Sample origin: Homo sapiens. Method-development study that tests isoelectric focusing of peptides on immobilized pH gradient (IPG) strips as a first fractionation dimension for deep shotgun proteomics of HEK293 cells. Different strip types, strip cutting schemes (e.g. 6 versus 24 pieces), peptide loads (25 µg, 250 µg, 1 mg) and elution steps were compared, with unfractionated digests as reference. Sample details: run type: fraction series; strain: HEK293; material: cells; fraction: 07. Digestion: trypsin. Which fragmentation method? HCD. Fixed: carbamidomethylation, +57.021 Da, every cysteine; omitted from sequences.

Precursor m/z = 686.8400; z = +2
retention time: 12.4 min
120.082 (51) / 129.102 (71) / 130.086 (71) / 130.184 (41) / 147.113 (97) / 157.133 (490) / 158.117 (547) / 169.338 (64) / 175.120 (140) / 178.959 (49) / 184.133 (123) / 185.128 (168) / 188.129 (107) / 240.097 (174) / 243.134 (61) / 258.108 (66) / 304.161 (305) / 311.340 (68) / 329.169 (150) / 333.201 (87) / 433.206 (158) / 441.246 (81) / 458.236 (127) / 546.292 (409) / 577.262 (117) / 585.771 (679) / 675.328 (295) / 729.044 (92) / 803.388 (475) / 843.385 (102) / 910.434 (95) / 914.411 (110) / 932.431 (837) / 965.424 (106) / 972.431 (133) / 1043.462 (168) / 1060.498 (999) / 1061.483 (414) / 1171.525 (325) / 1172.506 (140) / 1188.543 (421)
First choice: ALQQEQEIEQ[+0.9840]R, 0.99
PTMs: deamidation on Q10; Chemical formula: C56H93N17O23; Monoisotopic mass: 1371.6630 Da; Explained intensity: 71%; Backbone bonds with an ion: 9 of 10; Observed mass: 1371.665 Da; Order taken from the database: A1-L2
Peak assignments: {"175.120": "y1+ +R", "304.161": "y2+ +Q[+0.9840]", "433.206": "y3+ +E", "546.292": "y4+ +I", "675.328": "y5+ +E", "803.388": "y6+ +Q", "932.431": "y7+ +E", "1060.498": "y8+ +Q", "1188.543": "y9+ +Q", "185.128": "b2+ +AL", "441.246": "b4+ +QQ", "329.169": "y5-H2O++", "914.411": "y7-H2O+", "1043.462": "y8-NH3+", "1171.525": "y9-NH3+", "585.771": "y9-H2O++", "157.133": "a2+", "240.097": "internal QE-H2O", "243.134": "internal EI", "258.108": "internal QE"}